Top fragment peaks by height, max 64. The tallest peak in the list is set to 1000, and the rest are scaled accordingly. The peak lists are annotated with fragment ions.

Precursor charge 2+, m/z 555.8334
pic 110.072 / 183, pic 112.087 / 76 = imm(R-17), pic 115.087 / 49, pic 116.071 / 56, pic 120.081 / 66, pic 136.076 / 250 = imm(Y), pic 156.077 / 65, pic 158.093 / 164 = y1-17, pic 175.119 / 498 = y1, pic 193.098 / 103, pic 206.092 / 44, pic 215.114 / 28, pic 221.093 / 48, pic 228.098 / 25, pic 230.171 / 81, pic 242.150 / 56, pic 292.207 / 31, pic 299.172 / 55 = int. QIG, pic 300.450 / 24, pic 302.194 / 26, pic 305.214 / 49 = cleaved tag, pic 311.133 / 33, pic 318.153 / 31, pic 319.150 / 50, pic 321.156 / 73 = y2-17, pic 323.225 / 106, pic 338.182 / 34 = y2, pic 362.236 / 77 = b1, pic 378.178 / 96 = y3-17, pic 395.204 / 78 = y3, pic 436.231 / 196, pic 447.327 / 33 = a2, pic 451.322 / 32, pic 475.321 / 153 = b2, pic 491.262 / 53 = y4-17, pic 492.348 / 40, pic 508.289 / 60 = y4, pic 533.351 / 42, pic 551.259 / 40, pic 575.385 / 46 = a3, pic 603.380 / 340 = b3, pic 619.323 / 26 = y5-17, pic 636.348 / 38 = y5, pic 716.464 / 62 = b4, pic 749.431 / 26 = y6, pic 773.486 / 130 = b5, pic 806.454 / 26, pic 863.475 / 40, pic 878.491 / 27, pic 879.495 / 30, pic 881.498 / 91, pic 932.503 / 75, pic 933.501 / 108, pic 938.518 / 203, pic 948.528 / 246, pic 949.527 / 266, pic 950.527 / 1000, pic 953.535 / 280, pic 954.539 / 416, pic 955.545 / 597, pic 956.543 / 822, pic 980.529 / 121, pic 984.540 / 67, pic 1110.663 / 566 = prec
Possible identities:
#1 [+304.2071]-GLQIGYR	confident, 99%
PTMs: a TMTpro tag on the N-terminus
Molecular formula: C44[13C]7H84N12[15N]2O13
Monoisotopic mass: 1109.6518 Da
Error: +0.4 ppm
Share of listed intensity explained: 34%
Backbone bonds with an ion: 6 of 6
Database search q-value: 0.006
Protein match: Nebulin-related-anchoring protein (NRAP, Q86VF7)
Residues: 1560-1566
Protein's organism: Homo sapiens

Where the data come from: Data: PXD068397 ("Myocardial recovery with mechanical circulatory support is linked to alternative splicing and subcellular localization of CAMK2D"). Sampled organism(s): Homo sapiens. The protease here was trypsin. Mass spectrometer used: Q Exactive HF-X. Fragment peaks have been charge-reduced to 1+ wherever their charge could be determined.